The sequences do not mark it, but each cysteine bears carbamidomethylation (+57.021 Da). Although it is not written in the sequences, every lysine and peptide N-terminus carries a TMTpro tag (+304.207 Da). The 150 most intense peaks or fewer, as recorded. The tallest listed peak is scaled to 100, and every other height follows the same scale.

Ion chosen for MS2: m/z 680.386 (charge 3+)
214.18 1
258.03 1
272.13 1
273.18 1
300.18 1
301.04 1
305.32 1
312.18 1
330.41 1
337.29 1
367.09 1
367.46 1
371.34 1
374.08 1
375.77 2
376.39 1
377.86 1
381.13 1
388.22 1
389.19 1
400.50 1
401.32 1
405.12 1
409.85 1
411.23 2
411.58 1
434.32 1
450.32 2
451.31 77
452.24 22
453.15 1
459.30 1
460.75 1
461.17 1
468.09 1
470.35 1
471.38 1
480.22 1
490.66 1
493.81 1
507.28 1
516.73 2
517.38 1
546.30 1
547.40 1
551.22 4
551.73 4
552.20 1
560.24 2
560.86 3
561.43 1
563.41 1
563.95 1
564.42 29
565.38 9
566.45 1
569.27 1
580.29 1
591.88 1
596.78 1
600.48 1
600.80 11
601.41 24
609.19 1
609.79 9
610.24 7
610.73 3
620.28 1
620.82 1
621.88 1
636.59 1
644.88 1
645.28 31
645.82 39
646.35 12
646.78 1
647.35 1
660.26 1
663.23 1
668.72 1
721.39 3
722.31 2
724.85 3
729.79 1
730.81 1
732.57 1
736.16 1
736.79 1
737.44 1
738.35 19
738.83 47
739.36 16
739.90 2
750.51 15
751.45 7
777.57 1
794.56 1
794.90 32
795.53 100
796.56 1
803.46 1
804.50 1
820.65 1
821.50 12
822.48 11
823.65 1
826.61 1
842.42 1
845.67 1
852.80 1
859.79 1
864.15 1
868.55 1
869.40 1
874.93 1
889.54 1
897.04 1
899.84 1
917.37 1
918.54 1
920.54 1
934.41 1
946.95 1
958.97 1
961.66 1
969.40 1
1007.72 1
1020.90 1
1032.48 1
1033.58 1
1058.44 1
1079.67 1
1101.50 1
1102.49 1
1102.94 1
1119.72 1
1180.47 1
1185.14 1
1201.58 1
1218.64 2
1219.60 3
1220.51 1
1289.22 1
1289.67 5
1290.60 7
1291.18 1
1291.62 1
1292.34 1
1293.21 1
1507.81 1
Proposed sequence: EWTPVDSVAWLK (0.90)
Mods: only the fixed ones
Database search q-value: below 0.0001
Precursor neutral mass: 2038.136 Da
Residues whose order the peaks leave open: E1-T3, P4-S7
Annotated peaks: y3++ (375.77), y1 (451.31), y1 13C (452.24), b7-H2O++ (551.22), b7++ (560.24), y2 (564.42), y2 13C (565.38), b8-H2O++ (600.80), b8++ (609.79), b9++ (645.82), b3 (721.39), b10++ (738.83), y3 (750.51), y3 13C (751.45), b11++ (794.90), y4 (821.50), b9 (1289.67)

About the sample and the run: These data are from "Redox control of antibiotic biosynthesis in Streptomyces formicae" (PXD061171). This sample is of Streptomyces formicae origin. The sample: material: whole-cell biomass; medium: SFM agar; time: 5 days growth. Protein digestion was performed with trypsin. Acquired on Orbitrap Eclipse with CID. Low-resolution MS/MS; allow 0.5 m/z on fragment masses.